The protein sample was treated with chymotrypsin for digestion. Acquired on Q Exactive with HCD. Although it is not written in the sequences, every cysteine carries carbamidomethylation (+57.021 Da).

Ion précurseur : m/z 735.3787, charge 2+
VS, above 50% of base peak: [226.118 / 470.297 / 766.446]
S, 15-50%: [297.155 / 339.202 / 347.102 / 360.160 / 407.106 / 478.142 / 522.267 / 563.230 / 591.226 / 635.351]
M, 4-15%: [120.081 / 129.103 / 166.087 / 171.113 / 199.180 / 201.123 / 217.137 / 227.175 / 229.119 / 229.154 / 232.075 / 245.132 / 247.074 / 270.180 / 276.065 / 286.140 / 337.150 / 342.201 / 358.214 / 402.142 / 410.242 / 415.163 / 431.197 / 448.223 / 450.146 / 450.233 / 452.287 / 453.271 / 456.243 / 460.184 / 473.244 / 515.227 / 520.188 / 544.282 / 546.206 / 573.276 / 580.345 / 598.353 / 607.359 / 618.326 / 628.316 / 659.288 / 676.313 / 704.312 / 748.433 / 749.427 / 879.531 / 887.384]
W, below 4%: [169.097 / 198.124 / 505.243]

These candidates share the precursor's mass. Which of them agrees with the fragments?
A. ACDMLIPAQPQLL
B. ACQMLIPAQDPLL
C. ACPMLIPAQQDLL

A
Ion matches (b and y): 9 for A, 1 for B and 1 for C.

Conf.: firm, 99%
Fragment ions: 227.175 [y2-H2O+], 232.075 [b2+], 297.155 [int(PAQ)], 339.202 [int(PQL)], 347.102 [b3+], 358.214 [int(MLI)], 360.160 [int(DML)], 407.106 [int(CDM)], 410.242 [int(IPAQ)], 450.146 [a4+], 452.287 [y4-H2O+], 453.271 [y4-NH3+], 470.297 [y4+], 473.244 [int(DMLI)], 478.142 [b4+], 520.188 [int(CDML)], 522.267 [int(PAQPQ)], 563.230 [a5+], 591.226 [b5+], 598.353 [y5+], 635.351 [int(PAQPQL)], 676.313 [a6+], 704.312 [b6+], 766.446 [y7+], 879.531 [y8+]